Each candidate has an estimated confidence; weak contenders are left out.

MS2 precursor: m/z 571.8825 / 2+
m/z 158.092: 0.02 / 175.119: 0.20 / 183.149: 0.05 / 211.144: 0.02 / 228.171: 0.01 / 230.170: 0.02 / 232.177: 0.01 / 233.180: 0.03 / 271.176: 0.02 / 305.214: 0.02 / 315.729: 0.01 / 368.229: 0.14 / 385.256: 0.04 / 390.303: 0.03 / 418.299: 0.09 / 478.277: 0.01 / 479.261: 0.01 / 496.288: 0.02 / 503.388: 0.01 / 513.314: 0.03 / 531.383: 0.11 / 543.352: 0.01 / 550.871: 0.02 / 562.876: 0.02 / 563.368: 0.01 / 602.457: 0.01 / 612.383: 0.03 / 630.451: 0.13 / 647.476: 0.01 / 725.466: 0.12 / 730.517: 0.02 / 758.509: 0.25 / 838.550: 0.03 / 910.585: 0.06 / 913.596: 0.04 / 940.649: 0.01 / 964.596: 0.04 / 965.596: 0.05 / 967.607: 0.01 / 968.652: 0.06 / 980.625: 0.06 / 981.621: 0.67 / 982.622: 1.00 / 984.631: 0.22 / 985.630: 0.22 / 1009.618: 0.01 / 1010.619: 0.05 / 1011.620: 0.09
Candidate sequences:
1) [TMTpro]-LLVQPIR | 98%
PTMs: a TMTpro tag on the N-terminus; Calculated monoisotopic mass: 1141.7508 Da; Intensity explained: 33%; Bonds covered: 5 of 6; Source protein: WD repeat-containing protein 81 (Wdr81, Q5ND34); Protein's organism: Mus musculus; Observed mass: 1141.750 Da
Annotation: 158.092 is y_1-NH3, 175.119 is y_1, 271.176 is y_2-NH3, 305.214 is tag ion, 368.229 is y_3-NH3, 385.256 is y_3, 390.303 is a_1, 418.299 is b_1, 496.288 is y_4-NH3, 503.388 is a_2, 513.314 is y_4, 531.383 is b_2, 562.876 is parent-H2O++, 563.368 is parent-NH3++, 602.457 is a_3, 612.383 is y_5, 630.451 is b_3, 725.466 is y_6, 730.517 is a_4, 758.509 is b_4, 940.649 is a_6, 968.652 is b_6

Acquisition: Sample: Mus musculus. Sample details: extract: streptavidin-enriched biotinylated proteins; fraction: fraction 11. Cleavage enzyme: trypsin. Ion dissociation was performed by HCD.